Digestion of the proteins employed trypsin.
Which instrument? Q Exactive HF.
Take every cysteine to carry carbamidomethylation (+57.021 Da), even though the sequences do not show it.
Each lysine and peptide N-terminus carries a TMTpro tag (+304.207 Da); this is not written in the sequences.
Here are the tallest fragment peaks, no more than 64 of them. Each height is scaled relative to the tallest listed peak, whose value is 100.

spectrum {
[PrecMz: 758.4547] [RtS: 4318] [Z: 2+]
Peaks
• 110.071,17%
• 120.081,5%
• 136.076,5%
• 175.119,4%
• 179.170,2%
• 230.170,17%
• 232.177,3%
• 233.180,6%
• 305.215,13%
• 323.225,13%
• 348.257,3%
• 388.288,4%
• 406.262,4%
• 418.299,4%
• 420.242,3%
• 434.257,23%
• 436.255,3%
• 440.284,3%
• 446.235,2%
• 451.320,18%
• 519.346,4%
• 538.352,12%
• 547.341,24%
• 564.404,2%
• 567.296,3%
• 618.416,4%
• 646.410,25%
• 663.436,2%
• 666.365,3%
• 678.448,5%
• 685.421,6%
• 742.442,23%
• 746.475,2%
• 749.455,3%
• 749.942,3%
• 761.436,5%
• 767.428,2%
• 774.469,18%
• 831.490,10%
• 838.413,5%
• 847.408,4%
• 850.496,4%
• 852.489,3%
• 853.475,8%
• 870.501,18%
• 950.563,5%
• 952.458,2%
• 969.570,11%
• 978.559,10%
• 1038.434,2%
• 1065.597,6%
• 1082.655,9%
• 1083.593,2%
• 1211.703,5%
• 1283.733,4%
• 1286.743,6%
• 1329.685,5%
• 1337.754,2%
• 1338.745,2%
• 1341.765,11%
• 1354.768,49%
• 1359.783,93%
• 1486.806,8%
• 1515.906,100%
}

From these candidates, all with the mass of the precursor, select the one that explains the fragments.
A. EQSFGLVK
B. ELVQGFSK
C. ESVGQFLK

Final answer: B, ELVQGFSK. b and y ions matched to peaks: 4 for A, 14 for B and 5 for C.

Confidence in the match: very high
Peaks accounted for:
imm(F): 120.081
tag ion: 305.215
a1: 406.262
b1: 434.257
y1: 451.320
a2: 519.346
y2: 538.352
b2: 547.341
a3: 618.416
b3: 646.410
y3: 685.421
y4: 742.442
a4: 746.475
precursor-H2O²⁺: 749.455
precursor-NH3²⁺: 749.942
b4: 774.469
b5: 831.490
y5-H2O: 852.489
y5-NH3: 853.475
y5: 870.501
a6: 950.563
y6: 969.570
b6: 978.559
b7: 1065.597
y7: 1082.655
precursor: 1515.906